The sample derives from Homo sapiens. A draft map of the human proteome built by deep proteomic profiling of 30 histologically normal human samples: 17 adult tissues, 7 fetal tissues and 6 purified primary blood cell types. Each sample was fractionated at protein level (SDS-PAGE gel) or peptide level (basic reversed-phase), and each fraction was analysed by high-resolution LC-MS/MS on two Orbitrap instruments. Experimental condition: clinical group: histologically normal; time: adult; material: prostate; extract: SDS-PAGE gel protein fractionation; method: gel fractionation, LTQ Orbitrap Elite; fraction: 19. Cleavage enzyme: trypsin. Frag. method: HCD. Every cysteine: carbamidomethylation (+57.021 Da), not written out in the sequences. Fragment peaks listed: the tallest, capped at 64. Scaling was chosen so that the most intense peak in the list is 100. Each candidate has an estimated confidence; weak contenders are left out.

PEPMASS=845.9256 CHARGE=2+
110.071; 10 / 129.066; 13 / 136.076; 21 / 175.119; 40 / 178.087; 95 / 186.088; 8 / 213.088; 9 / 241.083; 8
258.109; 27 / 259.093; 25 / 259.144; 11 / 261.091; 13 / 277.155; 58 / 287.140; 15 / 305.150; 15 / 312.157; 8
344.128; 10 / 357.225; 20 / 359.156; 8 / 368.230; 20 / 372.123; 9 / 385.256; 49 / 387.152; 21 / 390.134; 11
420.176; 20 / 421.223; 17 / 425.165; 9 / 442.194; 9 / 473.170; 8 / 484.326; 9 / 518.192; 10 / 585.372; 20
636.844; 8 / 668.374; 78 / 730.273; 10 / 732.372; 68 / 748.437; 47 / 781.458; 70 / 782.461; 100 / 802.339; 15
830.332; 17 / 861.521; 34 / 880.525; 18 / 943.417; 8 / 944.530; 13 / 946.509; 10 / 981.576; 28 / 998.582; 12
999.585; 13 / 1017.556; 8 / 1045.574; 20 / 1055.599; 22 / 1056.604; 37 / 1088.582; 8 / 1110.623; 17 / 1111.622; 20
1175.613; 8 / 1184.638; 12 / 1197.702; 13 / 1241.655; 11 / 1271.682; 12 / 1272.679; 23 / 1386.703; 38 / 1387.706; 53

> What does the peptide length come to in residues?
It has 14 residues.

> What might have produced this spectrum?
{"[+42.0106]-YVDSEGHLYTVPIR": "almost certain"}

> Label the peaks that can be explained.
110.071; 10 [H immonium] / 129.066; 13 [unknown] / 136.076; 21 [Y immonium] / 175.119; 40 [y1] / 178.087; 95 [a1] / 186.088; 8 [unknown] / 213.088; 9 [unknown] / 241.083; 8 [unknown]
258.109; 27 [unknown] / 259.093; 25 [unknown] / 259.144; 11 [unknown] / 261.091; 13 [unknown] / 277.155; 58 [a2] / 287.140; 15 [b2-H2O] / 305.150; 15 [b2] / 312.157; 8 [unknown]
344.128; 10 [unknown] / 357.225; 20 [unknown] / 359.156; 8 [unknown] / 368.230; 20 [y3-NH3] / 372.123; 9 [unknown] / 385.256; 49 [y3] / 387.152; 21 [unknown] / 390.134; 11 [unknown]
420.176; 20 [b3] / 421.223; 17 [unknown] / 425.165; 9 [unknown] / 442.194; 9 [unknown] / 473.170; 8 [unknown] / 484.326; 9 [y4] / 518.192; 10 [unknown] / 585.372; 20 [y5]
636.844; 8 [unknown] / 668.374; 78 [unknown] / 730.273; 10 [unknown] / 732.372; 68 [unknown] / 748.437; 47 [y6] / 781.458; 70 [unknown] / 782.461; 100 [unknown] / 802.339; 15 [a7]
830.332; 17 [b7] / 861.521; 34 [y7] / 880.525; 18 [unknown] / 943.417; 8 [b8] / 944.530; 13 [unknown] / 946.509; 10 [unknown] / 981.576; 28 [unknown] / 998.582; 12 [y8]
999.585; 13 [y8 iso1] / 1017.556; 8 [unknown] / 1045.574; 20 [unknown] / 1055.599; 22 [y9] / 1056.604; 37 [unknown] / 1088.582; 8 [unknown] / 1110.623; 17 [unknown] / 1111.622; 20 [unknown]
1175.613; 8 [unknown] / 1184.638; 12 [y10] / 1197.702; 13 [unknown] / 1241.655; 11 [unknown] / 1271.682; 12 [y11] / 1272.679; 23 [unknown] / 1386.703; 38 [y12] / 1387.706; 53 [y12 iso1]

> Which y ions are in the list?
y1, y3, y4, y5, y6, y7, y8, y9, y10, y11 and y12.